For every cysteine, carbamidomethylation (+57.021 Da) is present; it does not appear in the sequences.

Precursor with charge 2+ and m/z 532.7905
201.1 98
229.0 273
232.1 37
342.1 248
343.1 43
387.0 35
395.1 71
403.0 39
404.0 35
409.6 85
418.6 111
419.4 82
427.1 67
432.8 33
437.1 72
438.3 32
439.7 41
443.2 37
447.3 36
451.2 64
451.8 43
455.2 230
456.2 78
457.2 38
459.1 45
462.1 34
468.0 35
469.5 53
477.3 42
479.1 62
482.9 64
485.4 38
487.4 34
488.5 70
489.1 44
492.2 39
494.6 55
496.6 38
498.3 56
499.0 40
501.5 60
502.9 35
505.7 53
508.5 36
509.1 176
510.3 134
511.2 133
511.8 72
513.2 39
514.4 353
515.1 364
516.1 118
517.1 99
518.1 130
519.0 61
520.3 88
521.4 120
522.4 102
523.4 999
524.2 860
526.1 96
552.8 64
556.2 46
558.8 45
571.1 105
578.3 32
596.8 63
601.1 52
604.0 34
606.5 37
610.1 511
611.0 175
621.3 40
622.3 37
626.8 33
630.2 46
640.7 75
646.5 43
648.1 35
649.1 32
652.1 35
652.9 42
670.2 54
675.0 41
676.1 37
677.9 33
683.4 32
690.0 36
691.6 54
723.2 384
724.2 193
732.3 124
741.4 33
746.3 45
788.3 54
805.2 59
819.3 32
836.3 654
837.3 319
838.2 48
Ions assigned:
| m/z | ion |
|---|---|
| 232.1 | y2 |
| 395.1 | y3 |
| 509.1 | y4 |
| 610.1 | y5 |
| 723.2 | y6 |
| 836.3 | y7 |
| 418.6 | y7(2+) |
| 229.0 | b2 |
| 342.1 | b3 |
| 455.2 | b4 |
| 556.2 | b5 |
| 670.2 | b6 |
| 819.3 | y7-NH3 |
| 409.6 | y7-H2O(2+) |
| 201.1 | a2 |
| 523.4 | parent-H2O(2+) |
| 456.2 | b4 isotope |
| 611.0 | y5 isotope |
| 724.2 | y6 isotope |
| 837.3 | y7 isotope |
Call: VELLTNYGR
Chance of being right: 99%
Modifications: none
Monoisotopic mass: 1063.5662 Da
Error: +0.2 ppm
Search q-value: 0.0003
From protein: ATP citrate synthase (KP509_03G038000, A0A8T2VAN5)
Residues the ladder does not order: V1-E2, G8-R9

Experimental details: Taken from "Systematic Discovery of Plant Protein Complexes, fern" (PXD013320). Biological source: Ceratopteris richardii. Recorded for this sample: run type: fraction series; material: frond extract; extract: native extract, size exclusion chromatography. Digestion protease: trypsin. Spectra from Orbitrap Fusion. Fragments were measured at unit resolution, so match them within 0.5 m/z.